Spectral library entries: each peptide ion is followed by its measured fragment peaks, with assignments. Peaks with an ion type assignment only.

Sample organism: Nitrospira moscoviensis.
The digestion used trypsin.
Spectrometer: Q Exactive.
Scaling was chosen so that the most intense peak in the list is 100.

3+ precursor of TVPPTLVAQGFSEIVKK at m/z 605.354
129.103 : 56 y1-H2O, 130.087 : 9 y1-NH3, 147.113 : 14 y1, 173.129 : 100 a2, 201.124 : 19 b2, 257.198 : 6 y2-H2O
275.208 : 22 y2, 294.182 : 7 int(VPP), 296.161 : 7 int(PPT), 312.192 : 6 int(PTL), 330.165 : 7 int(SEI), 352.222 : 4 y6++
374.281 : 6 y3, 409.245 : 18 int(PPTL), 411.261 : 3 int(PTLV), 421.172 : 6 int(GFSE), 454.268 : 3 y8++, 487.362 : 11 y4
508.315 : 36 int(PPTLV), 509.785 : 4 y9-NH3++, 579.352 : 21 int(PPTLVA), 616.405 : 6 y5, 703.437 : 23 y6, 758.942 : 4 y14++
807.466 : 16 y15++, 850.508 : 5 y7, 907.525 : 18 b9, 1018.559 : 4 y9-NH3, 1035.591 : 3 y9, 1106.621 : 9 y10
1205.684 : 4 y11
Conf.: 0.99

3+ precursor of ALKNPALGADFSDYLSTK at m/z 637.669
136.076 : 50 immonium Y, 141.102 : 12 int(PA-CO), 143.118 : 6 int(LG-CO), 147.113 : 25 y1, 157.134 : 66 a2, 159.076 : 6 int(AD-CO)
169.098 : 21 int(PA), 171.113 : 21 int(LG), 185.129 : 24 b2, 187.072 : 15 int(AD), 201.124 : 11 int(LS), 207.113 : 12 int(FS-CO)
212.104 : 26 int(NP), 217.097 : 6 int(FS-H2O), 230.150 : 10 y2-H2O, 235.108 : 60 int(FS), 242.150 : 10 int(ALG), 242.187 : 6 int(LK)
243.146 : 11 int(KN), 244.093 : 30 int(GAD), 248.161 : 34 y2, 249.162 : 11 int(YL-CO), 251.103 : 9 int(DY-CO), 254.151 : 19 b5-NH3++
262.663 : 13 b5++, 263.104 : 12 int(DF), 277.155 : 6 int(YL), 279.098 : 13 int(DY), 282.182 : 15 int(PAL), 283.141 : 20 int(NPA)
298.183 : 11 b6++, 313.225 : 9 b3, 332.126 : 9 int(DFS-H2O), 335.193 : 89 y3, 339.204 : 6 int(PALG), 350.135 : 14 int(DFS)
356.230 : 8 int(LKN), 357.179 : 14 int(LGAD), 364.187 : 6 int(YLS), 366.131 : 23 int(SDY), 383.237 : 7 b8++, 396.226 : 13 int(NPAL)
409.257 : 9 b4-H2O, 410.240 : 14 b4-NH3, 411.237 : 19 int(KNPA), 427.267 : 79 b4, 448.278 : 46 y4, 453.283 : 8 int(LKNP)
465.163 : 10 int(DFSD), 479.217 : 8 int(SDYL), 524.324 : 26 b5, 525.266 : 17 int(PALGAD), 577.348 : 8 b6-H2O, 578.336 : 18 b6-NH3
595.358 : 46 b6, 611.340 : 48 y5, 691.421 : 7 b7-NH3, 708.448 : 20 b7, 726.370 : 43 y6, 765.464 : 16 b8
813.401 : 100 y7, 942.460 : 6 y8-H2O, 951.525 : 15 b10, 960.471 : 44 y8, 1058.480 : 5 y9-NH3, 1075.494 : 41 y9
1146.535 : 9 y10, 1185.550 : 6 y11-H2O, 1203.556 : 30 y11, 1316.633 : 7 y12
Conf.: 0.99

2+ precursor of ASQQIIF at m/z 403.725
60.045 : 2 immonium S, 84.045 : 4 immonium Q-NH3, 86.097 : 100 immonium L/I, 101.072 : 17 immonium Q, 120.081 : 70 immonium F, 131.083 : 2 a2
141.066 : 1 b2-H2O, 159.077 : 2 b2, 166.087 : 53 y1, 198.088 : 1 int(SQ-H2O), 199.181 : 3 int(II-CO), 214.156 : 2 int(QI-CO)
216.099 : 4 int(SQ), 227.175 : 1 int(II), 242.152 : 3 int(QI), 257.125 : 12 int(QQ), 269.125 : 4 b3-H2O, 279.172 : 2 y2
287.136 : 5 b3, 326.146 : 2 int(SQQ-H2O), 344.158 : 6 int(SQQ), 370.212 : 1 int(QQI), 397.186 : 2 b4-H2O, 398.169 : 1 b4-NH3
415.194 : 14 b4, 500.282 : 2 a5, 511.256 : 2 b5-NH3, 528.277 : 4 b5
Conf.: 0.90